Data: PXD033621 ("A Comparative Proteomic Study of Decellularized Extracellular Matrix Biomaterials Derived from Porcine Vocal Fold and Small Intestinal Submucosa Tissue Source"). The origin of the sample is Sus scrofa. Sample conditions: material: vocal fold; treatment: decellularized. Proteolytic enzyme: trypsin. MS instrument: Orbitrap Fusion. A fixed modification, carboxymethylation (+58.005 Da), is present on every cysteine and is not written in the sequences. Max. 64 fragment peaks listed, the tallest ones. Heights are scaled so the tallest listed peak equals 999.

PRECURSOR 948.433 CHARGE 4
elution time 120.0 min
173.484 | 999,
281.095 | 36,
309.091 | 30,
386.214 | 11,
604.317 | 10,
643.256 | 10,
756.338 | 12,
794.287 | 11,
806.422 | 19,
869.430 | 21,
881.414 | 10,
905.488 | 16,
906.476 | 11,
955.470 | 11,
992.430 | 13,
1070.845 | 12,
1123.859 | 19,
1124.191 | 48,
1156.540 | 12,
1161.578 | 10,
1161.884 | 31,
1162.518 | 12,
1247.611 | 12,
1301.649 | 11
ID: CFICNSQDPYHETLNPDSHLIENVVTTFAPNR
Confidence: uncertain, 60%
Other contenders: none
Measured neutral mass: 3789.703 Da
Annotation: 281.095 [a2]; 309.091 [b2]; 386.214 [y3]; 604.317 [y5]; 806.422 [y7]; 905.488 [y8]; 1123.859 [y29+++]; 1124.191 [y29+++ 13C]